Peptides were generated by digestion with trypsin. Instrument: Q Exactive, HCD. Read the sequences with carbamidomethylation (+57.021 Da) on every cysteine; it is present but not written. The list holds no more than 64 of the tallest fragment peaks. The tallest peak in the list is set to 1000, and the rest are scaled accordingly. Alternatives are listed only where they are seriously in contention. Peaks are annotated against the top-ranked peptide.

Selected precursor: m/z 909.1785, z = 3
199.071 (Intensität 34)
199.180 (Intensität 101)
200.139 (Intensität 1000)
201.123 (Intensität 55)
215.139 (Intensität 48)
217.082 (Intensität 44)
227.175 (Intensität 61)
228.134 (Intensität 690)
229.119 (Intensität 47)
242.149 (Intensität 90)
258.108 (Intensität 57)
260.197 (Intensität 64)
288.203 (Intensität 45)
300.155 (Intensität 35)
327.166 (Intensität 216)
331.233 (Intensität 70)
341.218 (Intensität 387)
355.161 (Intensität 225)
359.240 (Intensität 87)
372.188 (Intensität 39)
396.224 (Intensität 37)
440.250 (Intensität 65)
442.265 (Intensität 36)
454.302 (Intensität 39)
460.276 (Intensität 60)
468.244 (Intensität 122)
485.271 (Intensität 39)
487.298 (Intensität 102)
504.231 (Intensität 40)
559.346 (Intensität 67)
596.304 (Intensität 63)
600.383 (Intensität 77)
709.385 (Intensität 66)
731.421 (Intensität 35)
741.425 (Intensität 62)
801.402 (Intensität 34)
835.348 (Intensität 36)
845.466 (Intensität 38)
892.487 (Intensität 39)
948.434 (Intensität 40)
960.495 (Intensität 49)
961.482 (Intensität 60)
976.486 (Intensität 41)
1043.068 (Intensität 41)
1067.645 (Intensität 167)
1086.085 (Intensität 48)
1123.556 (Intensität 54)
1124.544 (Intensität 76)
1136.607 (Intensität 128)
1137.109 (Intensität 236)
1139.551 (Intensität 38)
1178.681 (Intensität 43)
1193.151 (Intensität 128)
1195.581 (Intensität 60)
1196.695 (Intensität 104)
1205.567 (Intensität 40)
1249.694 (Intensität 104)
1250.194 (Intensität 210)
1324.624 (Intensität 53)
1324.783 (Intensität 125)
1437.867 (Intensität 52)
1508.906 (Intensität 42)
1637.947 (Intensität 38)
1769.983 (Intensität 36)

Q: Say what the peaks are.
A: a2 200.139, b2 228.134, b3 341.218, y21²⁺ iso1 1137.109, y23²⁺ iso1 1250.194, y10 1067.645, y22²⁺ 1193.151, y21²⁺ 1136.607, y12 1324.783, y23²⁺ 1249.694, y11 1196.695, II-CO internal 199.180, y3 331.233, y5 559.346, y2 260.197, II internal 227.175, y4 460.276, EV-CO internal 201.123, y13 1437.867, y20²⁺ 1086.085, IT internal 215.139, EV internal 229.119, SE internal 217.082, y11-H2O 1178.681, y14 1508.906, b4 454.302, y15 1637.947, PINA internal 396.224, y4-H2O 442.265, VEA internal 300.155, SE-H2O internal 199.071

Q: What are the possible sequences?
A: NIIITSSEVMEAIKEPINAIVEAIK
Est. probability: 90%
Other candidates: none